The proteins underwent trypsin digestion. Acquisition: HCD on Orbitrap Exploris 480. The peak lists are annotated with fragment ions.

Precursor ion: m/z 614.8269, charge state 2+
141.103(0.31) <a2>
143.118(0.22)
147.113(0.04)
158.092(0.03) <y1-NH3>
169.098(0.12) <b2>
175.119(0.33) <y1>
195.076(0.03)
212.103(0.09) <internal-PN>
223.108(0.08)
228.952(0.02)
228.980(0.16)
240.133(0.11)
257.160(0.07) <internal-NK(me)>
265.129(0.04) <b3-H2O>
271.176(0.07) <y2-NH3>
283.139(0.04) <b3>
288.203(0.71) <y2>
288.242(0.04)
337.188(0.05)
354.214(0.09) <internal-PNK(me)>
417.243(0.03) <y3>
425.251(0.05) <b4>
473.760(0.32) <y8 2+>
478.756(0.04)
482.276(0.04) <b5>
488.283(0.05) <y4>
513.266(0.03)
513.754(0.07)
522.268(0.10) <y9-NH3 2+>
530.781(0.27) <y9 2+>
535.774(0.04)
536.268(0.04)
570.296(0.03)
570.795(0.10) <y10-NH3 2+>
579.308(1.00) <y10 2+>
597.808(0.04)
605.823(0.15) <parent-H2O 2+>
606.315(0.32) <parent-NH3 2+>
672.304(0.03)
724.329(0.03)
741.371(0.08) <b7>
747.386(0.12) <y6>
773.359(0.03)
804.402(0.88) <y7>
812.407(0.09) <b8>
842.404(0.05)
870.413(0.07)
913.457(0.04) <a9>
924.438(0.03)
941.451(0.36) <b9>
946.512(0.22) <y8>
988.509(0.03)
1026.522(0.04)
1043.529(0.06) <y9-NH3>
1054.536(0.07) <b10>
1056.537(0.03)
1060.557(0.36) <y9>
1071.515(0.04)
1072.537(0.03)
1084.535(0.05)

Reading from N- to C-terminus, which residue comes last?
Arginine, i.e. R.

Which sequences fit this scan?
APNK(me)GMQAEIR
Confidence in the match: 90%

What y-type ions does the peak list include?
y1, y2, y3, y4, y6, y7, y8, y9 and y10.

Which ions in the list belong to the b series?
b2, b3, b4, b5, b7, b8, b9 and b10.

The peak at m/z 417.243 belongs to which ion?
You are looking at y3 at m/z 417.243, which corresponds to the last 3 residues (EIR), charge 1+.